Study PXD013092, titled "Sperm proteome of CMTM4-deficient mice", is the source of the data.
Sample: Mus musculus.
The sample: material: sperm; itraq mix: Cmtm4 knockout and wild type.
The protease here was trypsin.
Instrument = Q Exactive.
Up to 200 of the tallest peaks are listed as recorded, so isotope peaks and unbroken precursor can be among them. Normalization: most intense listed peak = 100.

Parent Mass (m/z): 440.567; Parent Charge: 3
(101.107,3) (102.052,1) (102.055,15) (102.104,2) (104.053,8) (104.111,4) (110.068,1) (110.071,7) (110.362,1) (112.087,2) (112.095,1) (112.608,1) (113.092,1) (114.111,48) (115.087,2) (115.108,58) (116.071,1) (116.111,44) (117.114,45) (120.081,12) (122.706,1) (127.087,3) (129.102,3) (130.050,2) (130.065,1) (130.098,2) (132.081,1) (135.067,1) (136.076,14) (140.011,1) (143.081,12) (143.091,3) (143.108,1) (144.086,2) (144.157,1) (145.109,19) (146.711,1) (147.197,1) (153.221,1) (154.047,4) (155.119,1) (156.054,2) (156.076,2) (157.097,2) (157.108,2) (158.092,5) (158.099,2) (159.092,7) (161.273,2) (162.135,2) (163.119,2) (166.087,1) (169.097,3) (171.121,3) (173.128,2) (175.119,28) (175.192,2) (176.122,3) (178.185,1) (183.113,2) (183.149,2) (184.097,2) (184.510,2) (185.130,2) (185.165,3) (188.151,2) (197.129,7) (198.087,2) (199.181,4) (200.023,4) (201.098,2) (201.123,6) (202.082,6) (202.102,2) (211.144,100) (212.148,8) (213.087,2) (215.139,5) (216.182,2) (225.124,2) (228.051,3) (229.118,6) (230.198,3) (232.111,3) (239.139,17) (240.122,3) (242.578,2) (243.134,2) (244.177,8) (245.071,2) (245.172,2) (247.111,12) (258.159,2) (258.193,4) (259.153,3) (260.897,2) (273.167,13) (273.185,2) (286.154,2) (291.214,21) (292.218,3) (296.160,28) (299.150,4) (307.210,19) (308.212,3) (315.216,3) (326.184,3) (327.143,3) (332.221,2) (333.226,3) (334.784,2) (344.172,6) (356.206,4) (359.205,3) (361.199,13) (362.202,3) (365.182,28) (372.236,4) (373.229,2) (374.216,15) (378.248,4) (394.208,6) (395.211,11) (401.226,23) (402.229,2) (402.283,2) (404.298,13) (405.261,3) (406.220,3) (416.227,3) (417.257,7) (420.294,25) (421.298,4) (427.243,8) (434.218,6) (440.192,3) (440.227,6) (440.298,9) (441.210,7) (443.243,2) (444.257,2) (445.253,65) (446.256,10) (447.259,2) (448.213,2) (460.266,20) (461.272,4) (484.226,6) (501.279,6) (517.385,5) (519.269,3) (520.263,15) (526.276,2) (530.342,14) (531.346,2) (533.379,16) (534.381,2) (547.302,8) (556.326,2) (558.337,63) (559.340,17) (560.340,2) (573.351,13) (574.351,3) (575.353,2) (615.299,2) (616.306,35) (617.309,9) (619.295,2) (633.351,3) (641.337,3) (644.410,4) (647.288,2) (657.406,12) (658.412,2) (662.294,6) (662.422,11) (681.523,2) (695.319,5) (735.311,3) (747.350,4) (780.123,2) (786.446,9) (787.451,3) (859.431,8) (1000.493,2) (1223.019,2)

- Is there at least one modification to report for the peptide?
  Yes, the peptide is modified: an iTRAQ 4-plex tag on the N-terminus.

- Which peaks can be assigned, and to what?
  immonium E 102.055, immonium M 104.053, immonium R-NH3 112.087, reporter ion 114.111, reporter ion 115.108, reporter ion 116.111, reporter ion 117.114, intact tag 145.109, y1-H2O 157.108, y1-NH3 158.092, immonium W 159.092, y1 175.119, y1 iso1 176.122, a1 216.182, b1 244.177, b2 315.216, y2-NH3 344.172, y2 361.199, y2 iso1 362.202, b3 372.236, y3-NH3 443.243, y3 460.266, y3 iso1 461.272, b4 501.279, y4-NH3 556.326, y4 573.351, y4 iso1 574.351, b5 616.306, b5 iso1 617.309, b6 747.350

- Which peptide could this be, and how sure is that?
  [iTRAQ4plex]-VAGEDMLVWR - 99%

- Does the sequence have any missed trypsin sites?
  The peptide contains none.

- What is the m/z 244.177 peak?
  At m/z 244.177 the ion is b1, which denotes the first residue (V), charge 1+.

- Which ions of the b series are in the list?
  b1, b2, b3, b4, b5 and b6.

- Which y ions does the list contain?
  y1, y2, y3 and y4.